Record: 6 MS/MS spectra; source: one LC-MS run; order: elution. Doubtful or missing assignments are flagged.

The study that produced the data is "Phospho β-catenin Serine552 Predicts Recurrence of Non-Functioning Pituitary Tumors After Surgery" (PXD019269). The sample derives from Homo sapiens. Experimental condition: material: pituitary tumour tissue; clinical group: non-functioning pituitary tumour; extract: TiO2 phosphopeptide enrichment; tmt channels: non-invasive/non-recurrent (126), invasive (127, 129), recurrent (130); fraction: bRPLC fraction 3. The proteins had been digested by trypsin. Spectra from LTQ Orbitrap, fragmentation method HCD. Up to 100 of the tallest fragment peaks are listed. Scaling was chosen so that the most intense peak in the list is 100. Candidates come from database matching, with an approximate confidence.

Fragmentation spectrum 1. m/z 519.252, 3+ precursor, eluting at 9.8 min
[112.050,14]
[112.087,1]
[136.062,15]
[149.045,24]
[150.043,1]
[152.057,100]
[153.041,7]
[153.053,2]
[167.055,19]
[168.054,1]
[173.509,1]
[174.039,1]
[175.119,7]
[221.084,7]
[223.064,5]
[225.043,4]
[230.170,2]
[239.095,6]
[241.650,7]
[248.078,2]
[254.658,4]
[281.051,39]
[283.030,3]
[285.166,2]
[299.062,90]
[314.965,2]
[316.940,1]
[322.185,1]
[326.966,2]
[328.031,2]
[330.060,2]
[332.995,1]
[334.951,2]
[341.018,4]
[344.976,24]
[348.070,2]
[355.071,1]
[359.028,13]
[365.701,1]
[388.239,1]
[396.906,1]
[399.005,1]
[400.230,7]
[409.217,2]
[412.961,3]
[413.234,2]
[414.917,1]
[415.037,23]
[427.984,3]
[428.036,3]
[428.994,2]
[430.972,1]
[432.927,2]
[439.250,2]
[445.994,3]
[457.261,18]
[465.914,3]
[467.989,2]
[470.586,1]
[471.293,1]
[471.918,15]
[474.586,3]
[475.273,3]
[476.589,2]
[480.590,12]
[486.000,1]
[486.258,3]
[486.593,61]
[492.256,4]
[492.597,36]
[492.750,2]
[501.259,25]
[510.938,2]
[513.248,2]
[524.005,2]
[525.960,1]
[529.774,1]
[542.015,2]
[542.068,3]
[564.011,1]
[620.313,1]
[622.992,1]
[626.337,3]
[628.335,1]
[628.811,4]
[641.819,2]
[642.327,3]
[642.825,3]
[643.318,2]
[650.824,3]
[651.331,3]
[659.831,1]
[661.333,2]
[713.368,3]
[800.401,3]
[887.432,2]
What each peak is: 112.087 = R-NH3 immonium; 175.119 = y(1); 230.170 = whole tag; 285.166 = y(2)-H2O; 322.185 = y(5)^2+; 365.701 = y(6)^2+; 388.239 = b(2); 400.230 = y(3); 409.217 = y(7)^2+; 457.261 = b(3)-H3PO4; 486.593 = p-H3PO4^3+; 492.256 = y(9)-H2O^2+; 492.750 = y(9)-NH3^2+; 501.259 = y(9)^2+; 513.248 = p-H2O^3+; 529.774 = b(9)-H3PO4^2+; 626.337 = y(5)-NH3; 642.327 = b(11)-H3PO4^2+; 642.825 = b(11)-H3PO4^2+ M+1; 713.368 = y(6)-NH3; 800.401 = y(7)-NH3; 887.432 = y(8)-NH3
Top hit: [TMT6plex]-GTS[Phospho]PSSSSRPQR - probable, 95%
Share of listed intensity explained: 21% | Protein match: Nuclear pore complex protein Nup93 (NUP93, Q8N1F7) | Order taken from the database: G1-T2, P4-S5, S8-R9, P10-Q11

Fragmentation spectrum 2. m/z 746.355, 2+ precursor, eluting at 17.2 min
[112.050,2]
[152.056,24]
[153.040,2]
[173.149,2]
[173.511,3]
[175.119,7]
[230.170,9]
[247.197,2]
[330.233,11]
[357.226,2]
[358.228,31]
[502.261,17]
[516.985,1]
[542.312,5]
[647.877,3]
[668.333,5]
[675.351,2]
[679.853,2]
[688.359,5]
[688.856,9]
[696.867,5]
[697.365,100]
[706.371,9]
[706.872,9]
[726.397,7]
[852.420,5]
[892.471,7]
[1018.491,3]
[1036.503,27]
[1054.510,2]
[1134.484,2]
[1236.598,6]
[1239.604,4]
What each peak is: 175.119 = y(1); 230.170 = whole tag; 330.233 = a(1); 358.228 = b(1); 502.261 = y(4); 542.312 = b(3); 668.333 = y(6)-H3PO4; 697.365 = p-H3PO4^2+; 726.397 = b(5); 852.420 = y(8)-H3PO4; 892.471 = b(7)-H3PO4; 1036.503 = y(10)-H3PO4; 1134.484 = y(10)
Top hit: [TMT6plex]-QPSPSPS[Phospho]PTER - secure, 98%
Share of listed intensity explained: 71% | Protein match: Protein PML (PML, P29590) | Order taken from the database: P2-S3, P4-S5, P6-S7, P8-E10

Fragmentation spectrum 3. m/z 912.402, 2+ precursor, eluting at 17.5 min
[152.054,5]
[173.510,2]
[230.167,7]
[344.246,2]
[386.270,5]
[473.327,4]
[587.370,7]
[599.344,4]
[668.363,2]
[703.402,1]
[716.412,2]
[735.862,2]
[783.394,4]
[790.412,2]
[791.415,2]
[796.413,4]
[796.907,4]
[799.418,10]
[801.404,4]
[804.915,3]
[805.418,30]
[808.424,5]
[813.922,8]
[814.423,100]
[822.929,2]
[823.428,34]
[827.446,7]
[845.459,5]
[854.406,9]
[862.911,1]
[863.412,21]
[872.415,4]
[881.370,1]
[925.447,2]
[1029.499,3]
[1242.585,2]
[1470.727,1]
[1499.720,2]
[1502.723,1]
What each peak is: 386.270 = b(1); 473.327 = y(2); 587.370 = y(4); 599.344 = b(4)-H3PO4; 716.412 = y(5); 827.446 = y(6)-H2O; 845.459 = y(6); 863.412 = p-H3PO4^2+; 881.370 = b(6)-H3PO4; 1029.499 = y(8)-H3PO4
Top hit: [TMT6plex]-RGSS[Phospho]S[Phospho]DEEGGPK[TMT6plex] - uncertain, 55%; else [TMT6plex]-RGS[Phospho]SS[Phospho]DEEGGPK[TMT6plex] - uncertain, 40%
Same sequence; the site is what is uncertain.
Protein match: A-kinase anchor protein 12 (AKAP12, Q02952)

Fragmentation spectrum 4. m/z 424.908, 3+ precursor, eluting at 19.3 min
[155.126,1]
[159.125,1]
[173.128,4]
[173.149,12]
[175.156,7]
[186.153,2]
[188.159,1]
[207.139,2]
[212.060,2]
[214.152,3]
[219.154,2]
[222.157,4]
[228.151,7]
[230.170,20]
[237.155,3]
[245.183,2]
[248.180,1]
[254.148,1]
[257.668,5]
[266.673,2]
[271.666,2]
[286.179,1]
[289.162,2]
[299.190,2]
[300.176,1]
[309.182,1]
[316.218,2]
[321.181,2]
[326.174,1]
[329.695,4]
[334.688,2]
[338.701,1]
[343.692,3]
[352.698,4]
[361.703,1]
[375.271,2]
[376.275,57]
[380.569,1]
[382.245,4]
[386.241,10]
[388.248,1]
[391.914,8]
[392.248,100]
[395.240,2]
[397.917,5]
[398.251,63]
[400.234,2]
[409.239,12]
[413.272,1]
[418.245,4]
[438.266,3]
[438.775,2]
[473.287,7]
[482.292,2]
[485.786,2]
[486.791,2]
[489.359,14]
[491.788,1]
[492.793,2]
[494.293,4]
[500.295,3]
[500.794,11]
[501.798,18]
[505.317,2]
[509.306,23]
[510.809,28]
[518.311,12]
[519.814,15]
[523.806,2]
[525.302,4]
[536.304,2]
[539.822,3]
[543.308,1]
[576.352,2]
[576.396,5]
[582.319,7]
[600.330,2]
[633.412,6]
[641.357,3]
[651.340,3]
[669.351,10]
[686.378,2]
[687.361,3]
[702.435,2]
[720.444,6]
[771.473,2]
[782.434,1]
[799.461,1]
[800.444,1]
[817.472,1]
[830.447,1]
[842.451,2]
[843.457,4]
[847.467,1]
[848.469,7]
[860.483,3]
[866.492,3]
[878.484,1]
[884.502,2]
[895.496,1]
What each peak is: 228.151 = b(2)-H3PO4^2+; 230.170 = whole tag; 245.183 = y(2)^2+; 271.666 = b(3)-H3PO4^2+; 300.176 = b(4)-H3PO4^2+; 343.692 = b(5)-H3PO4^2+; 376.275 = y(1); 392.248 = p-H3PO4^3+; 400.234 = b(6)-H3PO4^2+; 438.775 = y(6)^2+; 489.359 = y(2); 576.396 = y(3); 633.412 = y(4); 686.378 = b(5)-H3PO4; 702.435 = y(5)-H2O; 720.444 = y(5); 799.461 = b(6)-H3PO4
Top hit: [TMT6plex]-S[Phospho]RSGSIK[TMT6plex] - secure, 99%
Share of listed intensity explained: 37% | Protein match: Serine/arginine-rich splicing factor 7 (SRSF7, Q16629) | Order taken from the database: none

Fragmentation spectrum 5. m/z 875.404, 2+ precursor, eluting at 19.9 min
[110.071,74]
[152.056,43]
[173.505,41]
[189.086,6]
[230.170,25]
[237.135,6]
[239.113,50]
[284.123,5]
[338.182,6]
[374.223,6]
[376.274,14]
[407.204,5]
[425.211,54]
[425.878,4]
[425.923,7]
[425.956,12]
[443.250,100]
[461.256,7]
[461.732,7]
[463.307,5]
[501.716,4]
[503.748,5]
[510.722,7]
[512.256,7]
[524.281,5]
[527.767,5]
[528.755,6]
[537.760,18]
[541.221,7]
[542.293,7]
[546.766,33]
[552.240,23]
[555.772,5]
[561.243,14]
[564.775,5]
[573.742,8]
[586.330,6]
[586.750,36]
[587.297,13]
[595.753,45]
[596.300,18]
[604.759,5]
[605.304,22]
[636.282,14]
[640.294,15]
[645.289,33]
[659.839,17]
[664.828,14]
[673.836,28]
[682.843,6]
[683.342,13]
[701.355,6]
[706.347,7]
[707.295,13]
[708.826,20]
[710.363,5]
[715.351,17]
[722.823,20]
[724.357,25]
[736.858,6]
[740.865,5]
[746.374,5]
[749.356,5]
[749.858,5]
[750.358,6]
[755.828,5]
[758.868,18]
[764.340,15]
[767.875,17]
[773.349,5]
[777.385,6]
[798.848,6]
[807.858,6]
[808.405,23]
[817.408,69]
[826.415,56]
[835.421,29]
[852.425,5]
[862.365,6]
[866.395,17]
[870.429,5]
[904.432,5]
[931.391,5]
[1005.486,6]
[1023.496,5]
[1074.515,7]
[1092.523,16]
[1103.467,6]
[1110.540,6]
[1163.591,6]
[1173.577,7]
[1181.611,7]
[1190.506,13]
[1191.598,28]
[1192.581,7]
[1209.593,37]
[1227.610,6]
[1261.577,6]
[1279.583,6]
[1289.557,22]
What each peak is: 110.071 = H immonium; 189.086 = int TS; 230.170 = whole tag; 237.135 = int VH; 239.113 = int HT; 338.182 = int VHT; 374.223 = b(2); 425.211 = y(4)-H2O; 443.250 = b(3)-H3PO4; 461.732 = b(8)-H3PO4^2+; 501.716 = b(8)-H2O^2+; 510.722 = b(8)^2+; 512.256 = b(9)-H3PO4^2+; 524.281 = y(5)-H2O; 541.221 = b(3); 542.293 = y(5); 552.240 = b(9)-H2O^2+; 555.772 = b(10)-H3PO4^2+; 561.243 = b(9)^2+; 595.753 = b(10)-H2O^2+; 604.759 = b(10)^2+; 645.289 = b(11)-H2O^2+; 673.836 = b(12)-H3PO4^2+; 707.295 = b(5)-H2O; 722.823 = b(12)^2+; 724.357 = b(13)-H3PO4^2+; 764.340 = b(13)-H2O^2+; 767.875 = b(14)-H3PO4^2+; 773.349 = b(13)^2+; 807.858 = b(14)-H2O^2+; 826.415 = p-H3PO4^2+; 862.365 = b(6); 866.395 = p-H2O^2+; 870.429 = y(9)-H2O; 931.391 = b(7)-H2O; 1023.496 = b(9)-H3PO4; 1103.467 = b(9)-H2O; 1110.540 = b(10)-H3PO4; 1190.506 = b(10)-H2O; 1209.593 = y(12); 1289.557 = b(11)-H2O
Top hit: [TMT6plex]-GSS[Phospho]PSHSATSVHTSV - probable, 95%
Share of listed intensity explained: 52% | Protein match: Phosphatidylinositol-3-phosphate phosphatase MTMR1 (MTMR1, Q13613) | Order taken from the database: G1-S2, P4-H6, S7-A8, V11-H12, S14-V15

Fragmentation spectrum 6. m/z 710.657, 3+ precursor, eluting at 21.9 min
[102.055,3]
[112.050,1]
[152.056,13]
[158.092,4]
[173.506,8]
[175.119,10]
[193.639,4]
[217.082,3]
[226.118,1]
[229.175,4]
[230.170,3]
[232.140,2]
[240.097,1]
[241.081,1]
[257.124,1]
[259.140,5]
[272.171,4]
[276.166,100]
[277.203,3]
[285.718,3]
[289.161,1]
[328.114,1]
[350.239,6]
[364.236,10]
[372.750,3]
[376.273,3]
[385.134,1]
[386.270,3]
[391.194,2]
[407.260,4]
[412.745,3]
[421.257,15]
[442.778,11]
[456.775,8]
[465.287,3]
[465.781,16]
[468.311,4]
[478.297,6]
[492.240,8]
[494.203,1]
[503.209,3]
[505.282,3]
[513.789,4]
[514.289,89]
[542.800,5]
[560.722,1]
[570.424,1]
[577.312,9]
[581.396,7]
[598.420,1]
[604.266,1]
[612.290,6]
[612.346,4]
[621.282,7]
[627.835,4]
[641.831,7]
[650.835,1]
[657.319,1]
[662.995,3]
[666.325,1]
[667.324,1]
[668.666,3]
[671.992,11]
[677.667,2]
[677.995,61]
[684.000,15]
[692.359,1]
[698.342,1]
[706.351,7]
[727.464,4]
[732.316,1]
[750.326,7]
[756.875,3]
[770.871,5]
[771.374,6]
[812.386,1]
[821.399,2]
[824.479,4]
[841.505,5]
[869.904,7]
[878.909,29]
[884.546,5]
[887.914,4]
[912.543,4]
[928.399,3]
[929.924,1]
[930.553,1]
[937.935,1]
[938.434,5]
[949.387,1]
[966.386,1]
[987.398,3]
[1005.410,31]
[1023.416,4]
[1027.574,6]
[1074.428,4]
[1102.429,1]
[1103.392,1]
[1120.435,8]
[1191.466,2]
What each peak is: 102.055 = E immonium; 158.092 = y(1)-NH3; 175.119 = y(1); 193.639 = b(1)^2+; 217.082 = int TD; 230.170 = whole tag; 259.140 = y(2)-NH3; 276.166 = y(2); 364.236 = b(4)^2+; 386.270 = b(1); 391.194 = y(3); 412.745 = b(5)-NH3^2+; 421.257 = b(5)^2+; 456.775 = b(6)^2+; 468.311 = b(2)-NH3; 492.240 = y(4); 503.209 = y(9)-H3PO4^2+; 505.282 = b(7)-H2O^2+; 514.289 = b(7)^2+; 542.800 = b(8)^2+; 560.722 = y(10)-H3PO4^2+; 570.424 = a(3); 577.312 = b(9)-H3PO4^2+; 581.396 = b(3)-NH3; 598.420 = b(3); 621.282 = y(5); 641.831 = b(10)-H3PO4^2+; 677.995 = p-H3PO4^3+; 706.351 = b(11)-H3PO4^2+; 727.464 = b(4); 732.316 = y(6)-H2O; 750.326 = y(6); 770.871 = b(12)-H3PO4^2+; 771.374 = b(12)-H3PO4^2+ M+1; 821.399 = b(13)-H3PO4^2+; 824.479 = b(5)-NH3; 841.505 = b(5); 878.909 = b(14)-H3PO4^2+; 884.546 = a(6); 912.543 = b(6); 1005.410 = y(9)-H3PO4; 1027.574 = b(7); 1103.392 = y(9); 1120.435 = y(10)-H3PO4; 1191.466 = y(11)-H3PO4
Top hit: [TMT6plex]-RVIENADGS[Phospho]EEETDTR - secure, 99%
Share of listed intensity explained: 72% | Protein match: Myosin-11 (MYH11, P35749) | Order taken from the database: V2-I3, S9-E10